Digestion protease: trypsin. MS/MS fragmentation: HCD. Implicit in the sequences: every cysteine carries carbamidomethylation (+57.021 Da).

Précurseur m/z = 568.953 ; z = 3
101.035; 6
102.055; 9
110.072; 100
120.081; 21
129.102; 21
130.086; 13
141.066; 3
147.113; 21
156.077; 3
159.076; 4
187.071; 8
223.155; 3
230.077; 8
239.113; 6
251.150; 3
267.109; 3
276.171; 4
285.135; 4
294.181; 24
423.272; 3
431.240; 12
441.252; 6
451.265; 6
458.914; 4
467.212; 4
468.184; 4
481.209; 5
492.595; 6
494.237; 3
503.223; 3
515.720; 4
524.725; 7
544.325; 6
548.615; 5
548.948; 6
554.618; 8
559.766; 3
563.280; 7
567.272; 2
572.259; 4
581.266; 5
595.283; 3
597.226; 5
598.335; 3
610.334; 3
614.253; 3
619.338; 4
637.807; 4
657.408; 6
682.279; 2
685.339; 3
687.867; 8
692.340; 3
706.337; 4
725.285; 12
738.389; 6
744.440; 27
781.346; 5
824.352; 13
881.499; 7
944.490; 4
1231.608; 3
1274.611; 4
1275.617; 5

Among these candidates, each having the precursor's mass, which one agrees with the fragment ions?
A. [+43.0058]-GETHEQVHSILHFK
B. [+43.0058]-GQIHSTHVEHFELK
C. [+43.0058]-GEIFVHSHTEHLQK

A fits best. Series b and y, matched ions: 23 for A, 2 for B and 4 for C.

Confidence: firm
Peaks accounted for: b1+ 101.035 | immonium E 102.055 | immonium H 110.072 | immonium F 120.081 | y1-H2O+ 129.102 | y1-NH3+ 130.086 | y1+ 147.113 | int. LH-CO 223.155 | b2+ 230.077 | int. TH 239.113 | int. LH 251.150 | int. HE 267.109 | y2-H2O+ 276.171 | int. HF 285.135 | y2+ 294.181 | y3+ 431.240 | y7++ 441.252 | int. HSIL 451.265 | y11+++ 458.914 | b4+ 468.184 | b8++ 481.209 | y12+++ 492.595 | int. HEQV 494.237 | b9-H2O++ 515.720 | b9++ 524.725 | y4+ 544.325 | precursor-NH3+++ 563.280 | b10-H2O++ 572.259 | b10++ 581.266 | b5+ 597.226 | y10-H2O++ 610.334 | y10++ 619.338 | b11++ 637.807 | y5+ 657.408 | y11++ 687.867 | b12++ 706.337 | b6+ 725.285 | y12++ 738.389 | y6+ 744.440 | b7+ 824.352 | y7+ 881.499 | b11+ 1274.611 | b11+ 13C 1275.617